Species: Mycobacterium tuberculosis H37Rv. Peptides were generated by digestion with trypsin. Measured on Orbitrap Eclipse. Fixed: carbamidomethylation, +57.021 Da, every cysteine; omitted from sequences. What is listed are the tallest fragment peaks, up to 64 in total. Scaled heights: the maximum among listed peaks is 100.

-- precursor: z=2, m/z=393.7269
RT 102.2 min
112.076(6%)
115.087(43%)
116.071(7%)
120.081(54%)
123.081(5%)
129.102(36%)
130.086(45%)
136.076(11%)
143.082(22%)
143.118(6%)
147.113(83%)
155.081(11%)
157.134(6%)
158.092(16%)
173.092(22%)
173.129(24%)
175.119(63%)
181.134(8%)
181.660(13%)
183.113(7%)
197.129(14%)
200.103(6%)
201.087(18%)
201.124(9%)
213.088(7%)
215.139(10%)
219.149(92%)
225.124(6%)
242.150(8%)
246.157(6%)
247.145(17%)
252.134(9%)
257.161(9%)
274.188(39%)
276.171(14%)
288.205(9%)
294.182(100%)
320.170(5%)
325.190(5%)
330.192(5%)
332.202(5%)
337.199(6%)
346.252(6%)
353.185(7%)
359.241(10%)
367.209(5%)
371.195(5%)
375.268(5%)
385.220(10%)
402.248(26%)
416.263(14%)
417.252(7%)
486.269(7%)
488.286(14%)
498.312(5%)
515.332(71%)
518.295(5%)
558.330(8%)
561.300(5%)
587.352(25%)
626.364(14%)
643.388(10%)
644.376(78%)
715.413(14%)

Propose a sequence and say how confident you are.
1. AAELQVR: 99%

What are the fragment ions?
y5+ = 644.376 | y4+ = 515.332 | y1+ = 175.119 | a2+ = 115.087 | y2+ = 274.188 | y3+ = 402.248 | b2+ = 143.082 | y1-NH3+ = 158.092 | y6+ = 715.413 | y5-H2O+ = 626.364 | precursor-NH3++ = 385.220 | y2-NH3+ = 257.161 | int(ELQ-H2O) = 353.185 | int(ELQ) = 371.195
Probable second peptide in the scan: AAGAVGAIR, 2+, precursor 393.24. Ions: b3+ = 200.103 | y2+ = 288.205 | y3+ = 359.241 | y4+ = 416.263 | y7+ = 643.388